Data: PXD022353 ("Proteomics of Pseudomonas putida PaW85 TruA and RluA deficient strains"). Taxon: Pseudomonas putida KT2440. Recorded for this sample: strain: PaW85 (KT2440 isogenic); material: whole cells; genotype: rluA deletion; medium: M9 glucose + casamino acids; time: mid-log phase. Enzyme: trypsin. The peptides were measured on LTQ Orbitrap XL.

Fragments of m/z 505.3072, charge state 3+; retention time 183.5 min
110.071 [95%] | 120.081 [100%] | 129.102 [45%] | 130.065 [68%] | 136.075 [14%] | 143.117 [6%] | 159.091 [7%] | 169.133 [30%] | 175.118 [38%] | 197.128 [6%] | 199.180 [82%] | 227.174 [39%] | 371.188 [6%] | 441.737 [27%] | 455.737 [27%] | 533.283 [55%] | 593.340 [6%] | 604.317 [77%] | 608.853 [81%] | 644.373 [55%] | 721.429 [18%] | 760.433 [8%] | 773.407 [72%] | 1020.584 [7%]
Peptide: ILAPVDAIKFSLAR (confidence 0.90)
Chemical formula: C71H120N18O18
Calculated mass: 1512.9028 Da
Matched intensity: 48%
Bonds covered: 6 of 13
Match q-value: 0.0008
Measured neutral mass: 1512.900 Da
Order not fixed by the main ion series: P4-V5, D6-I8, F10-A13
Peak assignments:
120.081,immonium F
169.133,PV-CO internal
175.118,y1
197.128,PV internal
199.180,a2
227.174,b2
593.340,y5
608.853,y11^2
644.373,y12^2
721.429,y6
1020.584,y9